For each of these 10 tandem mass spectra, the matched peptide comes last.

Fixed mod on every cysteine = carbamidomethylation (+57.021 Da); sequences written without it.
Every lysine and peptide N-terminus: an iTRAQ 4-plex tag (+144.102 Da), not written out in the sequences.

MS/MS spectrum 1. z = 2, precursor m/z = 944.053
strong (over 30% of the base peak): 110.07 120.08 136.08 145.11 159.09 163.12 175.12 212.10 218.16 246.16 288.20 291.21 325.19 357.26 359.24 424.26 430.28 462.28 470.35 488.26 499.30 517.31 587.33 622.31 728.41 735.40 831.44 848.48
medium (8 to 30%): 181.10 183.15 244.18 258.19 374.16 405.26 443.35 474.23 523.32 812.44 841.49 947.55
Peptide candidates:
* TLASPNIVVILCGNK 0.99
Protein's organism: Mus musculus
Explained peaks: 145.11 (tag ion); 212.10 (int(PN)); 218.16 (a1); 246.16 (b1); 291.21 (y1); 325.19 (int(PNI)); 359.24 (b2); 405.26 (y2); 424.26 (int(PNIV)); 430.28 (b3); 462.28 (y3); 499.30 (b4-H2O); 517.31 (b4); 523.32 (int(PNIVV)); 622.31 (y4); 728.41 (b6); 735.40 (y5); 841.49 (b7); 848.48 (y6); 947.55 (y7)

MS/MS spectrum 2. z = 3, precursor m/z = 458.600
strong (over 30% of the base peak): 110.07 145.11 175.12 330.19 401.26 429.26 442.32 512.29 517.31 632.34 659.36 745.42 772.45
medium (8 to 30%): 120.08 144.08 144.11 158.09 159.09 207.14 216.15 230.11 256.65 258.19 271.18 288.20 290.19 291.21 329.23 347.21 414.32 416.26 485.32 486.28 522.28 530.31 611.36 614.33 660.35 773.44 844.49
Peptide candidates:
* ANVTVLDTQIR 0.99
Protein's organism: Mus musculus
Explained peaks: 145.11 (tag ion); 158.09 (y1-NH3); 175.12 (y1); 216.15 (b1); 230.11 (int(TQ)); 271.18 (y2-NH3); 288.20 (y2); 330.19 (b2); 401.26 (a3); 416.26 (y3); 429.26 (b3); 512.29 (b4-H2O); 517.31 (y4); 530.31 (b4); 611.36 (b5-H2O); 614.33 (y5-H2O); 632.34 (y5); 745.42 (y6); 844.49 (y7)

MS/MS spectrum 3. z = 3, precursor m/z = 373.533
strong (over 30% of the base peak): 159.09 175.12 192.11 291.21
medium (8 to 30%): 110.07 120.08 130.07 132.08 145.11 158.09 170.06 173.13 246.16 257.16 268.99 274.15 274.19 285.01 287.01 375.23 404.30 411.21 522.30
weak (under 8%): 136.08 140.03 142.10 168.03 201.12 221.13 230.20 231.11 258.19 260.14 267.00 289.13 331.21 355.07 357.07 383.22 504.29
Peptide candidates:
* EHWFTVR 0.99
Protein's organism: Mus musculus
Explained peaks: 110.07 (H immonium); 120.08 (F immonium); 145.11 (tag ion); 158.09 (y1-NH3); 159.09 (W immonium); 173.13 (int(TV-CO)); 175.12 (y1); 201.12 (int(TV)); 246.16 (a1); 257.16 (y2-NH3); 274.15 (b1); 274.19 (y2); 375.23 (y3); 383.22 (a2); 411.21 (b2); 504.29 (y4-H2O); 522.30 (y4)

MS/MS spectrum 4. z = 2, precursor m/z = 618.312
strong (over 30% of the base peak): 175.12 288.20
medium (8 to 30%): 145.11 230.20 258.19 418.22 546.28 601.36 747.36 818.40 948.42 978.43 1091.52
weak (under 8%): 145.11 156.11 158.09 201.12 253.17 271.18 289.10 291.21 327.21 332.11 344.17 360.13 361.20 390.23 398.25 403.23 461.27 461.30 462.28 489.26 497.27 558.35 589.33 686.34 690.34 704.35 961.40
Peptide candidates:
* LCAGASEDIR 0.99
Protein's organism: Mus musculus
Explained peaks: 145.11 (tag ion); 158.09 (y1-NH3); 175.12 (y1); 230.20 (a1); 258.19 (b1); 271.18 (y2-NH3); 288.20 (y2); 289.10 (int(CAG)); 332.11 (int(SED)); 360.13 (int(CAGA)); 390.23 (a2); 403.23 (y3); 418.22 (b2); 461.27 (a3); 489.26 (b3); 546.28 (b4); 686.34 (b6-H2O); 690.34 (y6); 704.35 (b6); 747.36 (y7); 818.40 (y8); 948.42 (b8); 961.40 (y9-NH3); 978.43 (y9)

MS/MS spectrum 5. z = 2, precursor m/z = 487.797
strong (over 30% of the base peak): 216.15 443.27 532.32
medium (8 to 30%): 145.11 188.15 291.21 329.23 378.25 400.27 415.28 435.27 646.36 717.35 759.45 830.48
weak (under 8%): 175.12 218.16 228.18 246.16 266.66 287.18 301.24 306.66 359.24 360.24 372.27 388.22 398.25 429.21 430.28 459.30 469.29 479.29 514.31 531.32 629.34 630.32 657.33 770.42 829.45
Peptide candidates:
* ALNPGSK 0.99
Protein's organism: Mus musculus
Explained peaks: 145.11 (tag ion); 188.15 (a1); 216.15 (b1); 266.66 (y4²⁺); 291.21 (y1); 301.24 (a2); 329.23 (b2); 360.24 (y2-H2O); 378.25 (y2); 415.28 (a3); 435.27 (y3); 443.27 (b3); 479.29 (prec-NH3²⁺); 514.31 (y4-H2O); 532.32 (y4); 629.34 (y5-NH3); 646.36 (y5); 759.45 (y6)

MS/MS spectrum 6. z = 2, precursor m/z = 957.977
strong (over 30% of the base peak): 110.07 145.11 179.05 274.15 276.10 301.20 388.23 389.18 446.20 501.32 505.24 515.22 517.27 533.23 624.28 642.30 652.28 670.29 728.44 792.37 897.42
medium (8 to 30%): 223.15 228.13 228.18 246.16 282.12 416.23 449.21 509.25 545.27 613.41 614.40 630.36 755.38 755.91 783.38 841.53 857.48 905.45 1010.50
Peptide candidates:
* EDGSHINIIKDEPC 0.99
Protein's organism: Mus musculus
Explained peaks: 110.07 (H immonium); 145.11 (tag ion); 179.05 (y1); 228.13 (int(IN)); 246.16 (a1); 274.15 (b1); 276.10 (y2); 282.12 (int(GSH)); 388.23 (int(KD)); 389.18 (b2); 446.20 (b3); 449.21 (b7²⁺); 501.32 (int(IKD)); 505.24 (a4); 515.22 (b4-H2O); 517.27 (int(KDE)); 533.23 (b4); 613.41 (int(NIIK)); 614.40 (int(IIKD)); 630.36 (int(IKDE)); 642.30 (a5); 652.28 (b5-H2O); 670.29 (b5); 755.38 (y12-NH3²⁺); 755.91 (b11²⁺); 783.38 (b6); 792.37 (y5); 897.42 (b7); 905.45 (y6); 1010.50 (b8)

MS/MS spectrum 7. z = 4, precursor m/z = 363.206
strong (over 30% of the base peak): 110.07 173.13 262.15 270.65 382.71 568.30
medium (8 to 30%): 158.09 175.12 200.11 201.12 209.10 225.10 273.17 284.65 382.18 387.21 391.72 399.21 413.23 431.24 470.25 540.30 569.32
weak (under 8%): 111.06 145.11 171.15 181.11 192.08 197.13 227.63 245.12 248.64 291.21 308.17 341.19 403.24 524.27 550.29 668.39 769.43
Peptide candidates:
* QGTHITVVAHSR 0.90
* LM[Oxidation]YIVTFMK 0.05
Another sequence also explains some of the peaks.
Explained peaks (best match): 110.07 (H immonium); 145.11 (tag ion); 158.09 (y1-NH3); 173.13 (int(TV-CO)); 175.12 (y1); 181.11 (int(AH-CO)); 200.11 (y3²⁺); 201.12 (int(TV)); 209.10 (int(AH)); 225.10 (int(HS)); 245.12 (y2-NH3); 262.15 (y2); 273.17 (b1); 284.65 (b4²⁺); 308.17 (int(VAH)); 341.19 (b5²⁺); 382.18 (y3-NH3); 382.71 (b6-H2O²⁺); 391.72 (b6²⁺); 399.21 (y3); 403.24 (a3); 413.23 (b3-H2O); 431.24 (b3); 470.25 (y4); 540.30 (a4); 550.29 (b4-H2O); 568.30 (b4); 569.32 (y5); 668.39 (y6); 769.43 (y7)

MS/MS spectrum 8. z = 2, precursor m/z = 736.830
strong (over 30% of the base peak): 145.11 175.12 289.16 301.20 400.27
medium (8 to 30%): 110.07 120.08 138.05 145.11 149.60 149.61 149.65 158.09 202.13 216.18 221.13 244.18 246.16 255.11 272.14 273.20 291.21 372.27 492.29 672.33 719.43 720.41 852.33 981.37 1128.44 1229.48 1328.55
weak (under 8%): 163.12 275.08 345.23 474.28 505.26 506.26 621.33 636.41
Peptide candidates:
* VTFESCNSDNR 0.99
Protein's organism: Mus musculus
Explained peaks: 120.08 (F immonium); 145.11 (tag ion); 158.09 (y1-NH3); 175.12 (y1); 216.18 (a1); 244.18 (b1); 272.14 (y2-NH3); 275.08 (int(CN)); 289.16 (y2); 345.23 (b2); 474.28 (b3-H2O); 492.29 (b3); 621.33 (b4); 852.33 (y7); 981.37 (y8); 1128.44 (y9); 1229.48 (y10)

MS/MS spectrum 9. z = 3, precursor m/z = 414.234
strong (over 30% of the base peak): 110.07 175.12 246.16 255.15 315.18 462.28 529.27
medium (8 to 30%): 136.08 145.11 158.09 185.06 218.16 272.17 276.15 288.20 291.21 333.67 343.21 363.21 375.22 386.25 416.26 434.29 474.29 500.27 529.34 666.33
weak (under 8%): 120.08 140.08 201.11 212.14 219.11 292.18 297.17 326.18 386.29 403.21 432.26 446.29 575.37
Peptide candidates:
* FAVLHGEAPR 0.99
Protein's organism: Mus musculus
Explained peaks: 110.07 (H immonium); 120.08 (F immonium); 145.11 (tag ion); 158.09 (y1-NH3); 175.12 (y1); 255.15 (y2-NH3); 272.17 (y2); 292.18 (b1); 326.18 (y3-NH3); 333.67 (y6²⁺); 343.21 (y3); 363.21 (b2); 434.29 (a3); 462.28 (b3); 529.27 (y5); 575.37 (b4); 666.33 (y6)

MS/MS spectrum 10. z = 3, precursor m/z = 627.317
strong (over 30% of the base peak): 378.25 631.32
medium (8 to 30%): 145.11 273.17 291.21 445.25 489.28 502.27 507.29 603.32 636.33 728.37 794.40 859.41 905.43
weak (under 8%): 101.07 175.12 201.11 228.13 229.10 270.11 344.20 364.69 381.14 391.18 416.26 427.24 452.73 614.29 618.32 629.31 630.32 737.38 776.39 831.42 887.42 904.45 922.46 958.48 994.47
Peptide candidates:
* QATGEPMVQGTEESK 0.99
Protein's organism: Mus musculus
Explained peaks: 101.07 (Q immonium); 145.11 (tag ion); 201.11 (int(PM-CO)); 228.13 (int(VQ)); 229.10 (int(PM)); 273.17 (b1); 291.21 (y1); 344.20 (b2); 378.25 (y2); 427.24 (b3-H2O); 445.25 (b3); 452.73 (y7-H2O²⁺); 489.28 (y3-H2O); 502.27 (b4); 507.29 (y3); 603.32 (a5); 614.29 (b5-NH3); 618.32 (y4-H2O); 631.32 (b5); 636.33 (y4); 728.37 (b6); 737.38 (y5); 776.39 (y6-H2O); 794.40 (y6); 831.42 (a7); 859.41 (b7); 904.45 (y7-H2O); 905.43 (y7-NH3); 922.46 (y7); 958.48 (b8)

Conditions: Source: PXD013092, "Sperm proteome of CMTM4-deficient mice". Origin (species): Mus musculus. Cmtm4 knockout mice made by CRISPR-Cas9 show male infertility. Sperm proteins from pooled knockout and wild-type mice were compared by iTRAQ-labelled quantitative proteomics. Sample conditions: material: sperm; itraq mix: Cmtm4 knockout and wild type. Enzyme used for proteolysis: trypsin. The instrument used was Q Exactive.